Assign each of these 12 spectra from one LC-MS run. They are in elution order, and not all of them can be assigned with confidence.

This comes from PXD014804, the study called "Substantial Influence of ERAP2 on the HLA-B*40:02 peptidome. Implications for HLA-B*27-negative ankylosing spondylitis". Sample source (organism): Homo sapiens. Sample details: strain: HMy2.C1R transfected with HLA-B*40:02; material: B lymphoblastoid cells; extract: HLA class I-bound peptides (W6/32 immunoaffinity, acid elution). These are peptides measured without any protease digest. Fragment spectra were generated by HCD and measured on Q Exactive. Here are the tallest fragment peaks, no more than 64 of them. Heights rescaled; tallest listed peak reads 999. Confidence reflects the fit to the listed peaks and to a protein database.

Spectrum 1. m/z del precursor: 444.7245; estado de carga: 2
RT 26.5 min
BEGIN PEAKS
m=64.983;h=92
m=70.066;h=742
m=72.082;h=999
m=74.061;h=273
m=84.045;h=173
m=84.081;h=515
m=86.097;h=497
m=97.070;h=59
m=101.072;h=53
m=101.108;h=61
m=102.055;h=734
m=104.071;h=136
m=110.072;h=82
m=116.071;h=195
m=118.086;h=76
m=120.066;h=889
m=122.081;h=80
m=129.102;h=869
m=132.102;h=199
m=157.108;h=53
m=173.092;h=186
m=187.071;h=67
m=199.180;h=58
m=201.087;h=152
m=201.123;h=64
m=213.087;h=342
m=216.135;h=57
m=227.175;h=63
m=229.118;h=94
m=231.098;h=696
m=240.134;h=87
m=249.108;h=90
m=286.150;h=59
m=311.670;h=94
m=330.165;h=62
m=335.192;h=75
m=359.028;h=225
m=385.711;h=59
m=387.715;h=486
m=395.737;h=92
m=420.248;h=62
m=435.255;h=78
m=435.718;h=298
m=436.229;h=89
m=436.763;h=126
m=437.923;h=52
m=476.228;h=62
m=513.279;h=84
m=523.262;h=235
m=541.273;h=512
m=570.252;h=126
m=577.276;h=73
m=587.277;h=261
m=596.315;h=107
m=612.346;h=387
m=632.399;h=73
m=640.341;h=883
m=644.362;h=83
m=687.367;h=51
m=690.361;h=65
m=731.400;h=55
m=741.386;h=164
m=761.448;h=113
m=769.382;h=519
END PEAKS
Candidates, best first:
#1 REGPTVET - probable
Precursor error: -0.5 ppm
Intensity explained: 56%
Fragment annotation: immonium V at 72.08; y1 at 120.07; b6 at 640.34; immonium P at 70.07; y1-H2O at 102.06; y2-H2O at 231.10; b7 at 769.38; b5 at 541.27; a6 at 612.35; p-H2O²⁺ at 435.72; immonium T at 74.06; b5-H2O at 523.26; immonium E-H2O at 84.05; a7 at 741.39; internal VE at 229.12; b6-H2O²⁺ at 311.67; y2 at 249.11; a5 at 513.28; internal EG at 187.07; internal TV at 201.12; y3-H2O at 330.17; b2 at 286.15

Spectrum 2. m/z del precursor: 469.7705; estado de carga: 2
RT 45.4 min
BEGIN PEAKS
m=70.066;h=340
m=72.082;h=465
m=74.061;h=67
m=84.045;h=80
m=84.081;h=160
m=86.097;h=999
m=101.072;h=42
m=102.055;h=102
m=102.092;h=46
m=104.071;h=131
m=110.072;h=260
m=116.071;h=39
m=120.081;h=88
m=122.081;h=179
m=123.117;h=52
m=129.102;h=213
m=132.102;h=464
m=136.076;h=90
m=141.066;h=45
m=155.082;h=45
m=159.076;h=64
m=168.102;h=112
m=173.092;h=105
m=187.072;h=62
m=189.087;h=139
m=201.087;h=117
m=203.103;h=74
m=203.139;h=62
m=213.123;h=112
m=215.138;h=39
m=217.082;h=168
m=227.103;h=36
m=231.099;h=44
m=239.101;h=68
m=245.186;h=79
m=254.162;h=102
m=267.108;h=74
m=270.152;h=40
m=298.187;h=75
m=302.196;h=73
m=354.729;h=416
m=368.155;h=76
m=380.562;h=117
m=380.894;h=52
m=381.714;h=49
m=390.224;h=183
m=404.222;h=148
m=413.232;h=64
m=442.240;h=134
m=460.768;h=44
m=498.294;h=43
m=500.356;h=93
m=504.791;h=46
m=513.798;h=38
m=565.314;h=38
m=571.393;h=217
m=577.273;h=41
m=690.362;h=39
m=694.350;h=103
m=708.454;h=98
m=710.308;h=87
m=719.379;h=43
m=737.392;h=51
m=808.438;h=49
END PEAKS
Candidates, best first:
#1 TEHAVIRL - possible
#2 TEHRGILL - unlikely
Another sequence also explains some of the peaks.
Fragment annotation (first sequence): immonium L/I at 86.10; immonium V at 72.08; y1 at 132.10; y6²⁺ at 354.73; immonium H at 110.07; y5 at 571.39; b7²⁺ at 404.22; immonium E at 102.06; y6 at 708.45; y4 at 500.36; immonium E-H2O at 84.05; b3 at 368.16; a2 at 203.10; internal EH at 267.11; a1 at 74.06; b2 at 231.10; p-H2O²⁺ at 460.77

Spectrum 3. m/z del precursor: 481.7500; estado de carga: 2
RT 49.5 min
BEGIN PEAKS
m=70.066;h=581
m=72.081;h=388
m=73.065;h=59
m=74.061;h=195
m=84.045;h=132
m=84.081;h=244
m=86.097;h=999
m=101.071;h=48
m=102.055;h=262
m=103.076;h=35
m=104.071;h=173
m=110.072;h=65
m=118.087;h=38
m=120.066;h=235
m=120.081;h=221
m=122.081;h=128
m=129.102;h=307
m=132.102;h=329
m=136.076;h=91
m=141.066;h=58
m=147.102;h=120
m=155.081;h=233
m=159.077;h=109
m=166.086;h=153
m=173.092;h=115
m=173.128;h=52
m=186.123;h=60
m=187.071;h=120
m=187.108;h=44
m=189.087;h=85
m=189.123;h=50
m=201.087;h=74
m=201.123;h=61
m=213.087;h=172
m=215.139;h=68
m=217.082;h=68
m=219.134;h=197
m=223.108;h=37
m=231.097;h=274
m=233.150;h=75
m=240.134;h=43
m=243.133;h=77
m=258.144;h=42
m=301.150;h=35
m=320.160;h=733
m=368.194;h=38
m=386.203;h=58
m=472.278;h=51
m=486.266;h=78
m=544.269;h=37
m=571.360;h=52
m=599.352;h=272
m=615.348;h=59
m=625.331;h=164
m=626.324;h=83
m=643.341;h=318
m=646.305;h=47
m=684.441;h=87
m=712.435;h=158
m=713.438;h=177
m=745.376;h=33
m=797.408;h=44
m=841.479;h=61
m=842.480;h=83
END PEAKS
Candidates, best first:
#1 KEQGTVPGF - confident
Precursor error: -1.5 ppm
Intensity explained: 40%
Fragment annotation: y3 at 320.16; immonium P at 70.07; immonium V at 72.08; b6 at 643.34; immonium E at 102.06; immonium K-NH3 at 84.08; immonium F at 120.08; immonium T at 74.06; b6-H2O at 625.33; y1 at 166.09; immonium E-H2O at 84.05; a6 at 615.35; b3 at 386.20; immonium Q at 101.07; b8 at 797.41; b2-H2O at 240.13; b2 at 258.14; b3-H2O at 368.19; b5 at 544.27; y2 at 223.11

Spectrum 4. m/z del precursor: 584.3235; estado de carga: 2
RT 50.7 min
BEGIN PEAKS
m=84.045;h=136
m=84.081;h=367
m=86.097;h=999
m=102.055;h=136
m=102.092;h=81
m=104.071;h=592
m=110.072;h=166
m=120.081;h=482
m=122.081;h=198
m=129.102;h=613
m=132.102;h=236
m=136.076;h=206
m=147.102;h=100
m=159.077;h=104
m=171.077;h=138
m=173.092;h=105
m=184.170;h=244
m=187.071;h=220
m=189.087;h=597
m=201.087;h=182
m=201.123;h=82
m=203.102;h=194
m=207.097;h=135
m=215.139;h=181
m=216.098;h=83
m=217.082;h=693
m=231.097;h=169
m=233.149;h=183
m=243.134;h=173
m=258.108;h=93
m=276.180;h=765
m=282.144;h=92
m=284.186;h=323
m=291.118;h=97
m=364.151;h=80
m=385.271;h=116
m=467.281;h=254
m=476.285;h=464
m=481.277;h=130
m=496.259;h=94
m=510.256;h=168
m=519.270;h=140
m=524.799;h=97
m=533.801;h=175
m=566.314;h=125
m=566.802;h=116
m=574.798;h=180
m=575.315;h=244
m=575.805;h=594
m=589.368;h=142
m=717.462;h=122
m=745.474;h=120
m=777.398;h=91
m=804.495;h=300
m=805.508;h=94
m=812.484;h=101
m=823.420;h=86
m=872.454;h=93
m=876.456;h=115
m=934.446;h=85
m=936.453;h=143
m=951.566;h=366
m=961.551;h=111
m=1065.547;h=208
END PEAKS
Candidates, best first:
#1 SEFSKRLLST - confident
Precursor error: +2.5 ppm
Intensity explained: 45%
Fragment annotation: immonium L/I at 86.10; b2 at 217.08; a2 at 189.09; p-NH3²⁺ at 575.81; immonium F at 120.08; y8²⁺ at 476.29; immonium K-NH3 at 84.08; y8 at 951.57; y7 at 804.50; y8-H2O²⁺ at 467.28; p-H2O²⁺ at 575.32; y5 at 589.37; immonium E-H2O at 84.05; y1-H2O at 102.06; y2 at 207.10; b8²⁺ at 481.28; y6 at 717.46; b8 at 961.55; internal LS at 201.12; b3 at 364.15

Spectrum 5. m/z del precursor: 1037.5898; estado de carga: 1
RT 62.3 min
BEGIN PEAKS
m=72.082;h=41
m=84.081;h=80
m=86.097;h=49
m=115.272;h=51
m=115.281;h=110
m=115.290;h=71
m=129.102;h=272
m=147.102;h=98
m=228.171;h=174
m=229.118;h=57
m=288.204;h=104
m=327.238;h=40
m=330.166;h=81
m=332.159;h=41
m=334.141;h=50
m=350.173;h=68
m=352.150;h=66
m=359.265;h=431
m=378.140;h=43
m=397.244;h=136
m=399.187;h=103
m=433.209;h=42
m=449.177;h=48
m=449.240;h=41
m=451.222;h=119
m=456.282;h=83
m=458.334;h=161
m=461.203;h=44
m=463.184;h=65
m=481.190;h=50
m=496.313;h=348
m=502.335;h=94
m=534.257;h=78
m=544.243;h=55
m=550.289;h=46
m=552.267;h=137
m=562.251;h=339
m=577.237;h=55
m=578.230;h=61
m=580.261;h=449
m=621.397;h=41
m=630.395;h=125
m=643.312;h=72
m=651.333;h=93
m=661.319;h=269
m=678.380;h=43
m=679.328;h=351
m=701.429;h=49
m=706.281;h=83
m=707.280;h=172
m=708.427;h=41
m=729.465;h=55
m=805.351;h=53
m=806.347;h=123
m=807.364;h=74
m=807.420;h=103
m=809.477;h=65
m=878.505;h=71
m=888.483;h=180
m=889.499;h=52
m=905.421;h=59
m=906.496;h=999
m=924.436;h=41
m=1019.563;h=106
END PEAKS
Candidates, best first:
#1 VETSYVKVL - confident
Precursor error: +2.0 ppm
Intensity explained: 60%
Fragment annotation: b8 at 906.50; b5 at 580.26; y3 at 359.27; b6 at 679.33; b5-H2O at 562.25; b6-H2O at 661.32; b8-H2O at 888.48; internal VK at 228.17; y4 at 458.33; a5 at 552.27; internal TSYV at 451.22; b4-H2O at 399.19; b7 at 807.42; a6 at 651.33; b3 at 330.17; immonium K-NH3 at 84.08; internal SYV at 350.17; internal TSY at 352.15; y7 at 809.48; b2 at 229.12; internal ETSY at 481.19; internal TSY-H2O at 334.14; immonium L/I at 86.10; internal SYV-H2O at 332.16; y5 at 621.40; immonium V at 72.08; y6 at 708.43; internal VKV at 327.24

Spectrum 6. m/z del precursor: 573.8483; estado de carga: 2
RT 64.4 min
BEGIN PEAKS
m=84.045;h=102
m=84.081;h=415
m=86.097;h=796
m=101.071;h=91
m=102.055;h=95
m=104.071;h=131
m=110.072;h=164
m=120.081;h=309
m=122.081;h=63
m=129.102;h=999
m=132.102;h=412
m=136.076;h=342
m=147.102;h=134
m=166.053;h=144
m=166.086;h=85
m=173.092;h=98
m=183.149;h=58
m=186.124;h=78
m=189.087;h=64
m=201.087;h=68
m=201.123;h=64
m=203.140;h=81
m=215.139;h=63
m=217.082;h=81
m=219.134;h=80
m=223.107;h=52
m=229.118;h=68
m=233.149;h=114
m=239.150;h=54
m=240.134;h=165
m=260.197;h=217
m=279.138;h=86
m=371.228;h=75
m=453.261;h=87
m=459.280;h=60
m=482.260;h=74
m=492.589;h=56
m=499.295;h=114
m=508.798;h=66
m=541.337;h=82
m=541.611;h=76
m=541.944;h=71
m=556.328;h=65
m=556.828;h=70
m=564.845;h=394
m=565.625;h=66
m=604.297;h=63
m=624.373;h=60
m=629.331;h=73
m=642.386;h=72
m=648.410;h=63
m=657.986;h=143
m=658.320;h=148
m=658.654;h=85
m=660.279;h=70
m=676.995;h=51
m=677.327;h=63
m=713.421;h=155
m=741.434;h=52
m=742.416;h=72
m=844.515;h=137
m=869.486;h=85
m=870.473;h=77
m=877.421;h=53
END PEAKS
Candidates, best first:
#1 QEKLFIQKL - probable
Precursor error: +1.0 ppm
Intensity explained: 41%
Fragment annotation: immonium L/I at 86.10; immonium K-NH3 at 84.08; y1 at 132.10; p-H2O²⁺ at 564.85; immonium F at 120.08; y2 at 260.20; b4 at 499.30; immonium E-H2O at 84.05; immonium E at 102.06; a1 at 101.07; b7-H2O at 869.49; b7-NH3 at 870.47; y3-NH3 at 371.23; b4-NH3 at 482.26; b5-NH3 at 629.33; b6-NH3 at 742.42; y5 at 648.41; b6-H2O at 741.43

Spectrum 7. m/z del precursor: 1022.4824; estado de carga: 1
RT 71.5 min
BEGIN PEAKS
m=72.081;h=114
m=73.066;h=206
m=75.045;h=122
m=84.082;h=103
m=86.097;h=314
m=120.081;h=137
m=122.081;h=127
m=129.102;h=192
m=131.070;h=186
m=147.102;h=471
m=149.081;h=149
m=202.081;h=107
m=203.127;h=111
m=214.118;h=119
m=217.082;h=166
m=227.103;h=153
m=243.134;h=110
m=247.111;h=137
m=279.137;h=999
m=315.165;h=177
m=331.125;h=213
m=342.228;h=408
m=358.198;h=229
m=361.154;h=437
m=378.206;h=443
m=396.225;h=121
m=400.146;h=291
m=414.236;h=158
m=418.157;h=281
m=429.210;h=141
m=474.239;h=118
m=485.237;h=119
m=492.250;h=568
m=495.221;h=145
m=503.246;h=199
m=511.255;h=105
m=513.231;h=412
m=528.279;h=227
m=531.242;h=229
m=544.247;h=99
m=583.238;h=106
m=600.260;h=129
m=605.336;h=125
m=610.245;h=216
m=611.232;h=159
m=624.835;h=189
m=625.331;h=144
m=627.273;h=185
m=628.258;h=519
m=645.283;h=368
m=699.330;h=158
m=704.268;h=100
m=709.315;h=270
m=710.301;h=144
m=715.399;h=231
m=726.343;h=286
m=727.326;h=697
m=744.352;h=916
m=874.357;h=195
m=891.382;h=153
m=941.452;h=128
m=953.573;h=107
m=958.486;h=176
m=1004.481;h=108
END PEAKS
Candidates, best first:
#1 SENSLNVM[Oxidation]L - confident
Precursor error: +0.1 ppm
Intensity explained: 63%
Fragment annotation: y2 at 279.14; b7 at 744.35; b7-NH3 at 727.33; y4 at 492.25; b6-NH3 at 628.26; y3 at 378.21; internal NVM[Oxidation] at 361.15; b5-H2O at 513.23; b6 at 645.28; immonium L/I at 86.10; b4-H2O at 400.15; b7-H2O at 726.34; b4 at 418.16; b5 at 531.24; b3 at 331.13; a5 at 503.25; b8-NH3 at 874.36; b6-H2O at 627.27; internal NSL at 315.17; p-CH4SO at 958.49; b2 at 217.08; internal SLNV at 414.24; b8 at 891.38; internal NSLN at 429.21; internal VM[Oxidation] at 247.11; y5 at 605.34; internal NV at 214.12; y4-H2O at 474.24; immonium V at 72.08; p-H2O at 1004.48; internal NS at 202.08

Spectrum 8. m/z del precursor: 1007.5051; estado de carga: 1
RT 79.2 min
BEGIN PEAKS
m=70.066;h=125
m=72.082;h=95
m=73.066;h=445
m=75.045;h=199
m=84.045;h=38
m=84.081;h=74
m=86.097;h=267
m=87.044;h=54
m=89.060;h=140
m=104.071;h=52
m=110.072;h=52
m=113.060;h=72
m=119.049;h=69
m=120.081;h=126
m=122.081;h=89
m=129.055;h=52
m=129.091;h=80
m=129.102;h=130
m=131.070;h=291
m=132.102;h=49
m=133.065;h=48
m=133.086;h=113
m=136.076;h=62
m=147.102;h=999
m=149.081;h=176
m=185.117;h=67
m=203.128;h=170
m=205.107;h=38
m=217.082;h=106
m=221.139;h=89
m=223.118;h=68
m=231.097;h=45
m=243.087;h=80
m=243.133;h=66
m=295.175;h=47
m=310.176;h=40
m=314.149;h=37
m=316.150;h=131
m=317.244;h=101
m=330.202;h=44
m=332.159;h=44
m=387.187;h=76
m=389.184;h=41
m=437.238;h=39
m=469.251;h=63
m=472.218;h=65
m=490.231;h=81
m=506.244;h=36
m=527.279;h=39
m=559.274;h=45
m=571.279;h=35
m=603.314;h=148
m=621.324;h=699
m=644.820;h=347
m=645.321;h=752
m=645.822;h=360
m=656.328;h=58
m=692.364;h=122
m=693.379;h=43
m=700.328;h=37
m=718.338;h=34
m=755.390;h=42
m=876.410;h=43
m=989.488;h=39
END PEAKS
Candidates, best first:
#1 SEVAPSFGTL - confident
Precursor error: +0.7 ppm
Intensity explained: 29%
Fragment annotation: y6 at 621.32; immonium L/I at 86.10; y6-H2O at 603.31; b3 at 316.15; immonium F at 120.08; immonium P at 70.07; y7 at 692.36; b2 at 217.08; immonium V at 72.08; internal PSFGT at 490.23; b4 at 387.19; y1 at 132.10; internal PSF at 332.16; b9 at 876.41; internal PSFG at 389.18; p-H2O at 989.49; y4 at 437.24; immonium E-H2O at 84.05; internal PSF-H2O at 314.15; b7-H2O at 700.33; b6 at 571.28; b7 at 718.34

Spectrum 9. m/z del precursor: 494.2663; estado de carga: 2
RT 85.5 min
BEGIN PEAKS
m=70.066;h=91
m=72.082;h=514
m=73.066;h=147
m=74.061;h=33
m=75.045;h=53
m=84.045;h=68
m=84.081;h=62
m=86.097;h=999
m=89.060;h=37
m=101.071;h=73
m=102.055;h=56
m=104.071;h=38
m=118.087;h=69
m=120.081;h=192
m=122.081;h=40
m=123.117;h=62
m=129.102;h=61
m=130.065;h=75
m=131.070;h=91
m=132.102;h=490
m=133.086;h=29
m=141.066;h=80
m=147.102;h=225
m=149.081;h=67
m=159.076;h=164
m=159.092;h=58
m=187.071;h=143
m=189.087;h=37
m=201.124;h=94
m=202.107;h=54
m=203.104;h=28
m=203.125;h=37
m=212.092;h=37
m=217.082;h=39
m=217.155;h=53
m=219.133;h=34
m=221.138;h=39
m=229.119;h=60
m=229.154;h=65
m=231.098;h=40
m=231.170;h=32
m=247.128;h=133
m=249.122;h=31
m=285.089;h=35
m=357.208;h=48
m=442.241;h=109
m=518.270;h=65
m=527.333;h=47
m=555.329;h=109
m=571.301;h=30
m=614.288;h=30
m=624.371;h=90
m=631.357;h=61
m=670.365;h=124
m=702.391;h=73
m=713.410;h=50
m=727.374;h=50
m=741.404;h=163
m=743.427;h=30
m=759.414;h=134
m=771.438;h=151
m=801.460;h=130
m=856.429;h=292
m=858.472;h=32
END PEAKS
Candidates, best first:
#1 GEVRIWDL - confident
Precursor error: -0.5 ppm
Intensity explained: 55%
Fragment annotation: immonium L/I at 86.10; immonium V at 72.08; y1 at 132.10; b7 at 856.43; a2 at 159.08; b6 at 741.40; b2 at 187.07; y2 at 247.13; y6 at 801.46; b4 at 442.24; b5 at 555.33; y5 at 702.39; immonium E-H2O at 84.05; y2-H2O at 229.12; immonium W at 159.09; immonium E at 102.06; a6 at 713.41; a5 at 527.33; internal RIWD at 571.30

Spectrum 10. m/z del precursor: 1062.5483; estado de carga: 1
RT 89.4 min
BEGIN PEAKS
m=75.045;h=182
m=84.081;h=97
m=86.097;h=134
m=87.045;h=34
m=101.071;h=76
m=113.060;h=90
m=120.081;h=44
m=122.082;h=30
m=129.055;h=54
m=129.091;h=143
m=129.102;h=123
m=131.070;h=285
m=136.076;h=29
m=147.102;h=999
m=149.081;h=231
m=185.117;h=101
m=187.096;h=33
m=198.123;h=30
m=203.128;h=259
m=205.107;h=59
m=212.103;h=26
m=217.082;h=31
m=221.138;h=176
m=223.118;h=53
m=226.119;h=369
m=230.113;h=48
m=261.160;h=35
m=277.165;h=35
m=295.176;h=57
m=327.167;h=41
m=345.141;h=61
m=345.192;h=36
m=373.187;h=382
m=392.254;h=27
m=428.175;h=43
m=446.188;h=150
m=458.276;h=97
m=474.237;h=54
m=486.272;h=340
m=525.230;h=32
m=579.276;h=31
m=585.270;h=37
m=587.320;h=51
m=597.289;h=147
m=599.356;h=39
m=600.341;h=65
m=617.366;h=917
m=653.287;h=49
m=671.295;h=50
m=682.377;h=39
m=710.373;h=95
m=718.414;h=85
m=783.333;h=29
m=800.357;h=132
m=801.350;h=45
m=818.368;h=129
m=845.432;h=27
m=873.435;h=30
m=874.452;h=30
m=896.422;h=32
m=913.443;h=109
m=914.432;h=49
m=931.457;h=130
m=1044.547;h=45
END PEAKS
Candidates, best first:
#1 SEQTPQFLL - confident
Precursor error: +1.6 ppm
Intensity explained: 43%
Fragment annotation: y5 at 617.37; internal PQF at 373.19; internal PQFL at 486.27; b4 at 446.19; immonium L/I at 86.10; b7-H2O at 800.36; b8 at 931.46; b7 at 818.37; b8-H2O at 913.44; y6 at 718.41; immonium Q at 101.07; y5-NH3 at 600.34; b3 at 345.14; internal TPQF at 474.24; b6 at 671.30; b6-H2O at 653.29; b8-NH3 at 914.43; b7-NH3 at 801.35; p-H2O at 1044.55; immonium F at 120.08; b4-H2O at 428.18; internal QTP at 327.17; b5-H2O at 525.23; b2 at 217.08; y3 at 392.25

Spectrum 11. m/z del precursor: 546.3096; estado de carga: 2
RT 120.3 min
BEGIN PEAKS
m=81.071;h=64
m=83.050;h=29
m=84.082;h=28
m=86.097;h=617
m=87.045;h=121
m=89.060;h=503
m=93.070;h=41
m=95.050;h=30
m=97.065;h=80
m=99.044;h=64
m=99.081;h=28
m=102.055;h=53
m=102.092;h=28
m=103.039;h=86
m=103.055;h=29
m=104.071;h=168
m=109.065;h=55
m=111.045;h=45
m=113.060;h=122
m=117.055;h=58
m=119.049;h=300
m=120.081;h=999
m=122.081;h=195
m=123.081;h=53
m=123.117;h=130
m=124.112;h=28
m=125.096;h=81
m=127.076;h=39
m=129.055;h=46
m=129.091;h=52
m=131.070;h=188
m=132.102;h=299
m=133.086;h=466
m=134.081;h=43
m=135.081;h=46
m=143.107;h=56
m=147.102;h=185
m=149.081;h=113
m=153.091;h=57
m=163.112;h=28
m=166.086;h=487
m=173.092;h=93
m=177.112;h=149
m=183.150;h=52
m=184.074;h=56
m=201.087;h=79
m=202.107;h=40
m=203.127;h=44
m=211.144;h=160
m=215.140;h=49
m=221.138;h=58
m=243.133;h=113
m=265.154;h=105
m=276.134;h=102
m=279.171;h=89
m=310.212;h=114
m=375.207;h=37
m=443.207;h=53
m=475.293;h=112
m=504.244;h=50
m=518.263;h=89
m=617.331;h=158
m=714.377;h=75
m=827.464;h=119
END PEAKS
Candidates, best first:
#1 LEFQVPLVF - confident
Precursor error: -1.5 ppm
Intensity explained: 39%
Fragment annotation: immonium F at 120.08; immonium L/I at 86.10; y1 at 166.09; b5 at 617.33; b7 at 827.46; internal VPL at 310.21; b2 at 243.13; y4 at 475.29; y2 at 265.15; b4 at 518.26; b6 at 714.38; immonium E at 102.06; internal EFQV at 504.24; a2 at 215.14

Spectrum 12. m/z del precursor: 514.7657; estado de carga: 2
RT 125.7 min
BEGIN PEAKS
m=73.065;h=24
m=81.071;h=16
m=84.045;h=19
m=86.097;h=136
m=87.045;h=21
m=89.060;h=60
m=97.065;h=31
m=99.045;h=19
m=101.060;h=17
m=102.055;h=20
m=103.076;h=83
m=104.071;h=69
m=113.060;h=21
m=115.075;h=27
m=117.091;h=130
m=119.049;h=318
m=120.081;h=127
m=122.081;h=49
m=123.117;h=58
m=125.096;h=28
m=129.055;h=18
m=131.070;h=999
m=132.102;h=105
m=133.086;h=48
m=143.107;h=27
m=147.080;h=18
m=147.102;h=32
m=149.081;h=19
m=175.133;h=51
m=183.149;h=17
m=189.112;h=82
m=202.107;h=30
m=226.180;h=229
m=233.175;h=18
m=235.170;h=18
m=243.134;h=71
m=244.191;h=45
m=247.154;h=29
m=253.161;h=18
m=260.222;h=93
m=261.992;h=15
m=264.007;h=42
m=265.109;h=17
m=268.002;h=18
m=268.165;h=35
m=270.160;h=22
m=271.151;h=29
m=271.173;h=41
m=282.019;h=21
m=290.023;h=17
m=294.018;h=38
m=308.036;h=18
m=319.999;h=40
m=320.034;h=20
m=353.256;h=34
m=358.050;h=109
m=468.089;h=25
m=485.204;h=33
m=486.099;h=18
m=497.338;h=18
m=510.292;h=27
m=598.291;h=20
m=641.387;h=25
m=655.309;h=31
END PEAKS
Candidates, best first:
#1 TGDPNLGLEL - possible
#2 [Gln->pyro-Glu]-QEFPLGIEL - unlikely
Another sequence also explains some of the peaks.
Fragment annotation (first sequence): immonium L/I at 86.10; y1 at 132.10; y2-H2O at 243.13; b5 at 485.20; b7 at 655.31; b6 at 598.29; immonium E at 102.06; immonium E-H2O at 84.05